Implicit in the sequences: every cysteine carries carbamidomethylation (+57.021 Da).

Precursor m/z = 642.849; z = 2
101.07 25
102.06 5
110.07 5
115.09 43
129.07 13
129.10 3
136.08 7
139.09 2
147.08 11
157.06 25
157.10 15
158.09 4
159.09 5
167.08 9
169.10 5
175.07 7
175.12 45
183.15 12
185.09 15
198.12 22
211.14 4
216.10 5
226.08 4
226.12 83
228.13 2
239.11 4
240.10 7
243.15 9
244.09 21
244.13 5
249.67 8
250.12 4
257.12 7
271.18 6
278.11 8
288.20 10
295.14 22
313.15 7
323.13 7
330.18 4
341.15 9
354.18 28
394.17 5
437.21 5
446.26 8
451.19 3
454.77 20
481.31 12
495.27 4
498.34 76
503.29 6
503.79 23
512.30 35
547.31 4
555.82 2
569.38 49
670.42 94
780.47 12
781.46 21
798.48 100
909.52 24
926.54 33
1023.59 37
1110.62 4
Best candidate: SSSPQQTAPILR (confidence 0.99)
Chemical formula: C54H93N17O19
Monoisotopic mass: 1283.6834 Da
Bond coverage: 9 of 11
Observed mass: 1283.683 Da
Cleavage: one end was not made by the enzyme
Residues whose order the peaks leave open: P9-I10
Annotated peaks: 175.12 = y1 +R; 288.20 = y2 +L; 498.34 = y4 +PI; 569.38 = y5 +A; 670.42 = y6 +T; 798.48 = y7 +Q; 926.54 = y8 +Q; 1023.59 = y9 +P; 512.30 = y9²⁺; 1110.62 = y10 +S; 555.82 = y10²⁺; 175.07 = b2 +SS; 158.09 = y1-NH3; 271.18 = y2-NH3; 481.31 = y4-NH3; 780.47 = y7-H2O; 781.46 = y7-NH3; 909.52 = y8-NH3; 454.77 = y8-H2O²⁺; 503.29 = y9-H2O²⁺; 503.79 = y9-NH3²⁺; 157.06 = b2-H2O; 244.09 = b3-H2O; 341.15 = b4-H2O; 147.08 = a2; 157.10 = int(SP-CO); 167.08 = int(SP-H2O); 169.10 = int(AP); 183.15 = int(PI-CO); 185.09 = int(SP); 198.12 = int(PQ-CO); 211.14 = int(PI); 226.12 = int(PQ); 257.12 = int(QQ); 295.14 = int(SPQ-H2O); 313.15 = int(SPQ); 354.18 = int(PQQ); 101.07 = Q immonium

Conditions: Sample organism: Synechococcus elongatus PCC 7942 = FACHB-805. Digestion enzyme: trypsin. Instrument for these spectra: Q Exactive.